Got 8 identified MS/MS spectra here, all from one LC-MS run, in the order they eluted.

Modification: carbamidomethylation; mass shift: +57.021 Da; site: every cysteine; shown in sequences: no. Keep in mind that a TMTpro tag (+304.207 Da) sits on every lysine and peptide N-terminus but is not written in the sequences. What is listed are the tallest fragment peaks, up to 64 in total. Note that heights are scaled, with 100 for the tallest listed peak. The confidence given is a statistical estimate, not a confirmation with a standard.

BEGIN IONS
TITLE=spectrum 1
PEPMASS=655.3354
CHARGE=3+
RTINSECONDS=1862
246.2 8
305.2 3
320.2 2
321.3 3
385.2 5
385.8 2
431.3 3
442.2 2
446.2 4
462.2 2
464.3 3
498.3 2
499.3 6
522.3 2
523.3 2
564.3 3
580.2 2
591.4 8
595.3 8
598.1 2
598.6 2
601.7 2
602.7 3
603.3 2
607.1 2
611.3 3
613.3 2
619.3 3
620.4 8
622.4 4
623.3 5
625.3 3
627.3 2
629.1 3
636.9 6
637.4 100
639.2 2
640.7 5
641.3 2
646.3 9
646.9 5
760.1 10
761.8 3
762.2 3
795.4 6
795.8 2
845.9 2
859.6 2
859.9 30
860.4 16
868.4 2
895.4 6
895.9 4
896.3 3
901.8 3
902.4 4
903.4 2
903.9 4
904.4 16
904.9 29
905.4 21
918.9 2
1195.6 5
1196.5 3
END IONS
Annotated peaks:
y2	246.2
b5(2+)	385.2
b1	442.2
y4	446.2
b4-H2O	595.3
b12(2+)	760.1
y15(2+)	761.8
b13(2+)	795.4
b14(2+)	859.9
b15(2+)	895.4
y11	1195.6
y11 isotope	1196.5
Candidate peptides:
1) HGGGRPTAYTSEAEAR (99%)
Formula: C76[13C]7H131N25[15N]2O28 | Intensity explained: 21% | Cleavages seen: 6 of 15 | Source protein: Lipase (Secreted protein) (KY5_0236, A0A291Q182) | Protein positions: 100-115 | Species: Streptomyces formicae | Neutral mass: 1962.984 Da

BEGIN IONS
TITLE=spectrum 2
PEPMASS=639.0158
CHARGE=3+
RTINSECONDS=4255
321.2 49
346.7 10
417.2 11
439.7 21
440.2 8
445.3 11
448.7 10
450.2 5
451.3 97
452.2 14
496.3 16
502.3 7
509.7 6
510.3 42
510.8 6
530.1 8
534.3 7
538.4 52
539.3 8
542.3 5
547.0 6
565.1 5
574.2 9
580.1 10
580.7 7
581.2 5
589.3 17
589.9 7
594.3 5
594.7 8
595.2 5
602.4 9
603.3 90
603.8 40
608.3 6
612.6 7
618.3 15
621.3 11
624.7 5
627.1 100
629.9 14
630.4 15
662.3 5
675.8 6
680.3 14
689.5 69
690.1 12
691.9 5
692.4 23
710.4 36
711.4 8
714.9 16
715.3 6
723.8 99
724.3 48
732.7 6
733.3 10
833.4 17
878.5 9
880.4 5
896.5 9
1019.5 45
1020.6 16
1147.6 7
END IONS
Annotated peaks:
b8(2+)	417.2
b2-H2O	445.3
y5(2+)	448.7
y1	451.3
y1 isotope	452.2
b9(2+)	510.3
b3	534.3
y2	538.4
y2 isotope	539.3
y8-H2O(2+)	589.9
b10-H2O(2+)	594.3
b10(2+)	603.3
y3-H2O	621.3
y9(2+)	627.1
b11-H2O(2+)	629.9
b5	662.3
b12(2+)	689.5
y4-H2O	692.4
y4	710.4
y4 isotope	711.4
b13-H2O(2+)	723.8
b13(2+)	733.3
b8	833.4
y5-H2O	878.5
y5	896.5
b9	1019.5
b9 isotope	1020.6
Candidate peptides:
1) TGAGAGGGWWATSK (99%)
Formula: C74[13C]14H133N19[15N]4O24 | Intensity explained: 65% | Cleavages seen: 7 of 13 | Source protein: Zinc metalloproteinase / aureolysin (KY5_6977c, A0A291QKM1) | Protein positions: 639-652 | Species: Streptomyces formicae | Neutral mass: 1914.026 Da

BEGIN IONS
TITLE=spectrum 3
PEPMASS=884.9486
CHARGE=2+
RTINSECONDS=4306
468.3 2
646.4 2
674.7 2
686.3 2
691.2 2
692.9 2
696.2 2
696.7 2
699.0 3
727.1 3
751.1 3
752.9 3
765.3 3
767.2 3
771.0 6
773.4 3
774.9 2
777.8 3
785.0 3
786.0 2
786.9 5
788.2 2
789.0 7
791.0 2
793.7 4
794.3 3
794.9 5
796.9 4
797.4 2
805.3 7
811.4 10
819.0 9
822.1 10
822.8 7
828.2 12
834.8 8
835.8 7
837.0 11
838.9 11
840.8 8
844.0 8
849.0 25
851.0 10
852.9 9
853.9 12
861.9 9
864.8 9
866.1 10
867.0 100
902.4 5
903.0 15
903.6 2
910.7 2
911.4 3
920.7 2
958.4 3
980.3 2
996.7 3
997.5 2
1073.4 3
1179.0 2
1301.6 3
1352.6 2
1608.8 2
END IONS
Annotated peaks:
b1	468.3
b3	696.2
b4	811.4
y8	958.4
y9	1073.4
y11	1301.6
b9	1352.6
Candidate peptides:
1) YLDDVPTEDEIR (90%)
Formula: C71[13C]7H122N16[15N]2O28 | Intensity explained: 6% | Cleavages seen: 4 of 11 | Source protein: Arsenate reductase (KY5_2204, A0A291Q6I9) | Protein positions: 31-42 | Species: Streptomyces formicae | Neutral mass: 1767.883 Da

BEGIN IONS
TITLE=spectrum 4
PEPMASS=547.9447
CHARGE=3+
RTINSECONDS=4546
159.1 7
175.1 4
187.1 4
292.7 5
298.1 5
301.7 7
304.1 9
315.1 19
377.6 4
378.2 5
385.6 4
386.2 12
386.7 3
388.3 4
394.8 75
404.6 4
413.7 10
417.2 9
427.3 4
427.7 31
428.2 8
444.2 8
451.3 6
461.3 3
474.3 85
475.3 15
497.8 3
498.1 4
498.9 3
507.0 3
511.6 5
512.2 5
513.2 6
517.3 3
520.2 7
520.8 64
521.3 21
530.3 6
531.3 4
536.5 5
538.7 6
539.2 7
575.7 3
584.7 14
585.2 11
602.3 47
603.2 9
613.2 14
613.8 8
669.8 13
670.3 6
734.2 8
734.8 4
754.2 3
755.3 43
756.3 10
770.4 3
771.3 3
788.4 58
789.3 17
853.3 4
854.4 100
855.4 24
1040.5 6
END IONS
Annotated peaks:
immonium W	159.1
y1	175.1
y5(2+)	301.7
y2	304.1
y6-NH3(2+) or y6-H2O(2+)	386.2
y6(2+)	394.8
y3	417.2
b5(2+)	427.7
y7(2+)	444.2
y4	474.3
y4 isotope	475.3
b6(2+)	520.8
b7-H2O(2+)	575.7
b7(2+)	584.7
y5	602.3
y5 isotope	603.2
b8(2+)	613.2
b9(2+)	669.8
b10(2+)	734.2
b4	755.3
b4 isotope	756.3
y6-H2O	770.4
y6-NH3	771.3
y6	788.4
y6 isotope	789.3
b5	854.4
b5 isotope	855.4
b6	1040.5
Candidate peptides:
1) GYDDVWQGLER (99%)
Formula: C67[13C]7H109N17[15N]2O23 | Intensity explained: 77% | Cleavages seen: 7 of 10 | Source protein: Homogentisate 1,2-dioxygenase (hmgA, A0ABY3WRB6) | Protein positions: 428-438 | Species: Streptomyces formicae | Neutral mass: 1640.812 Da

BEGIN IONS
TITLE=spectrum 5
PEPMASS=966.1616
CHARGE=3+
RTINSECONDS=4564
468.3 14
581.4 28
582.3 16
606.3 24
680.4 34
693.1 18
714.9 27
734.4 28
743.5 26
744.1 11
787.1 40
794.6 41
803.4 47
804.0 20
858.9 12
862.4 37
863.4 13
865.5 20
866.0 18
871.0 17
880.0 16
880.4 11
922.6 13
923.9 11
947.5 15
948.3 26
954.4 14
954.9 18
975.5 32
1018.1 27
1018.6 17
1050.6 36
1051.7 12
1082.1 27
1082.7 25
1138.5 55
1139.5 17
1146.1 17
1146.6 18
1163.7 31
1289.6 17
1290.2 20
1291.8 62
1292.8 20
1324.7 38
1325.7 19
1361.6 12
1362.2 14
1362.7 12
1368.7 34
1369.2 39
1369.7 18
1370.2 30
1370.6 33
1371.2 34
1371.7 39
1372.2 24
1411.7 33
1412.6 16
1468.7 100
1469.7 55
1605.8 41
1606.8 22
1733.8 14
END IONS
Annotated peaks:
b1	468.3
b2	581.4
y6	606.3
b3	680.4
b10(2+)	714.9
y7	734.4
b11(2+)	743.5
b12(2+)	787.1
b4 or y14-H2O(2+)	794.6
y14(2+)	803.4
y8	862.4
y8 isotope	863.4
b5	865.5
b13-H2O(2+)	871.0
b13(2+)	880.0
b6	922.6
y16(2+)	923.9
y9	975.5
b15(2+)	1018.1
b7	1050.6
b7 isotope	1051.7
b16(2+)	1082.1
y10	1138.5
y10 isotope	1139.5
b17(2+)	1146.1
b8	1163.7
b20(2+)	1289.6
b9	1291.8
b9 isotope	1292.8
y11	1324.7
y11 isotope	1325.7
b22(2+)	1362.2
y12	1411.7
y12 isotope	1412.6
y13	1468.7
y13 isotope	1469.7
y14	1605.8
y14 isotope	1606.8
y15	1733.8
Candidate peptides:
1) YLVNAGQLQHGSWYLQQGTEGSR (99%)
Formula: C122[13C]7H195N35[15N]2O39 | Intensity explained: 68% | Cleavages seen: 18 of 22 | Source protein: Myo-inositol 2-dehydrogenase (KY5_0161c, A0A291Q0G0) | Protein positions: 555-577 | Species: Streptomyces formicae | Neutral mass: 2895.463 Da

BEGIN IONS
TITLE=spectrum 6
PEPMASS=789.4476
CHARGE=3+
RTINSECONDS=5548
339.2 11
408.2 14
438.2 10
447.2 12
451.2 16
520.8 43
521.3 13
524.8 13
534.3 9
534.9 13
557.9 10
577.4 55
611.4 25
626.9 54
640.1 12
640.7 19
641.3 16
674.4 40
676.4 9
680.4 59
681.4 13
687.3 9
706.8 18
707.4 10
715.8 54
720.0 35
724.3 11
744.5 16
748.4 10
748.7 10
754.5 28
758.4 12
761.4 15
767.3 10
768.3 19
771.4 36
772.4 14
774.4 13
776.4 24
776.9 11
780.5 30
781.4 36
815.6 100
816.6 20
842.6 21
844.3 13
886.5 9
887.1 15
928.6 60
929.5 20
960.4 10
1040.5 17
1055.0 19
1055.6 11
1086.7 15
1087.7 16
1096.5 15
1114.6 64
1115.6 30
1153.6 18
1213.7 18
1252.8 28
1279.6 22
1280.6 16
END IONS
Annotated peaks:
y3-NH3 or b5(2+)	408.2
b8(2+)	520.8
b2	534.3
y9(2+)	557.9
b9(2+)	577.4
b10(2+)	626.9
y6	680.4
y6 isotope	681.4
b11(2+)	720.0
b4	744.5
y14(2+)	776.4
y7	781.4
b5	815.6
b5 isotope	816.6
b13(2+)	844.3
y8	928.6
y8 isotope	929.5
b18-H2O(2+)	1087.7
b18(2+) or y9-H2O	1096.5
y9	1114.6
y9 isotope	1115.6
b9	1153.6
y10	1213.7
b10	1252.8
Candidate peptides:
1) QTPLAPGALVWFTPGTIHR (99%)
Formula: C105[13C]7H173N27[15N]2O27 | Intensity explained: 53% | Cleavages seen: 9 of 18 | Source protein: Uncharacterized protein (KY5_0314, A0A291Q162) | Protein positions: 65-83 | Species: Streptomyces formicae | Neutral mass: 2365.321 Da

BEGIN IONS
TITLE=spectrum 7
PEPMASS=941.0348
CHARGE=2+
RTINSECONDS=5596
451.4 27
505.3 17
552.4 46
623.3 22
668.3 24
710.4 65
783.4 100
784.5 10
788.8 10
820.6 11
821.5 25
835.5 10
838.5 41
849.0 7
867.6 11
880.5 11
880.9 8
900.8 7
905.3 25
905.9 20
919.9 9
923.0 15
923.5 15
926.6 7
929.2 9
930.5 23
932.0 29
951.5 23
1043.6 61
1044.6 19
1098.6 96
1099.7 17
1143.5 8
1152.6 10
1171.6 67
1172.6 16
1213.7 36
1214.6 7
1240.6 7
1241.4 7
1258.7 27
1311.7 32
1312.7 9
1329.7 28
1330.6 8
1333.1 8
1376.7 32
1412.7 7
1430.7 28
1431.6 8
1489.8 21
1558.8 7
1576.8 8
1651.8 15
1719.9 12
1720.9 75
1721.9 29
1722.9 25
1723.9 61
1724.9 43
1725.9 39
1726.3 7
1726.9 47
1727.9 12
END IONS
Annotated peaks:
y1	451.4
b2	505.3
y2	552.4
y3	623.3
b3	668.3
y4	710.4
b4	783.4
b4 isotope	784.5
y5-NH3	821.5
y5	838.5
b5	930.5
p-H2O(2+)	932.0
y6	951.5
b6	1043.6
b6 isotope	1044.6
y7	1098.6
y7 isotope	1099.7
a7	1143.5
b7	1171.6
b7 isotope	1172.6
y8	1213.7
y8 isotope	1214.6
b8-H2O	1240.6
b8	1258.7
b9-H2O	1311.7
b9-H2O isotope	1312.7
b9	1329.7
b9 isotope	1330.6
y9	1376.7
b10-H2O	1412.7
b10	1430.7
b10 isotope	1431.6
y10	1489.8
Candidate peptides:
1) SLYDFLQSATK (99%)
Formula: C74[13C]14H139N15[15N]4O25 | Intensity explained: 63% | Cleavages seen: 10 of 10 | Source protein: Cell envelope-associated transcriptional attenuator LytR-CpsA-Psr (KY5_7627, A0A291QMJ4) | Protein positions: 293-303 | Species: Streptomyces formicae | Neutral mass: 1880.055 Da

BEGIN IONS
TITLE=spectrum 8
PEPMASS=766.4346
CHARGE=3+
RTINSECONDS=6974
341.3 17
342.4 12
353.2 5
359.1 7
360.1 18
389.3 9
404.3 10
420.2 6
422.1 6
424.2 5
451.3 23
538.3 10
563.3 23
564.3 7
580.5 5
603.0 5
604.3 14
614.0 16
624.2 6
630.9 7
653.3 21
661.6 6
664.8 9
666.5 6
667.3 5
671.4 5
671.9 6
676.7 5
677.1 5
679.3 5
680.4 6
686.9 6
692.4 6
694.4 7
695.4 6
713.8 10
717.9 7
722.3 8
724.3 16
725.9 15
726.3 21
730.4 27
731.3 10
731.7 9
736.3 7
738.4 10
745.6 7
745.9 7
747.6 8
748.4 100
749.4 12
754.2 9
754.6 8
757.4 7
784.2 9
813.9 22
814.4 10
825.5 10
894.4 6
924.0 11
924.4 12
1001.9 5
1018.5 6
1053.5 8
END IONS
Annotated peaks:
b1	404.3
y1	451.3
y2	538.3
b3	604.3
b11-H2O(2+)	614.0
y3	653.3
b12(2+)	680.4
y4	724.3
y12-H2O(2+)	725.9
b15-H2O(2+)	813.9
y5	825.5
b17(2+)	924.4
y7	1053.5
Candidate peptides:
1) VTVPAGGTASVDLTADSK (90%)
Formula: C87[13C]14H171N21[15N]4O34 | Intensity explained: 26% | Cleavages seen: 9 of 17 | Source protein: Peptidase S8/S53 domain-containing protein (KY5_5080, A0A291QEW0) | Protein positions: 570-587 | Species: Streptomyces formicae | Neutral mass: 2296.282 Da

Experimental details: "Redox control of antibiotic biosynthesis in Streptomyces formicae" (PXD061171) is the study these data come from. Taxon: Streptomyces formicae. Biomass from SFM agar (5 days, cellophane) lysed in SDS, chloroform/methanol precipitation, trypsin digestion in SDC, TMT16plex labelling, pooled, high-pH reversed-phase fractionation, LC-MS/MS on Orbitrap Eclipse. Recorded for this sample: material: whole-cell biomass; medium: SFM agar; time: 5 days growth. Enzyme used for proteolysis: trypsin. Acquisition: CID on Orbitrap Eclipse. The fragment scans are low resolution (about ±0.5 m/z).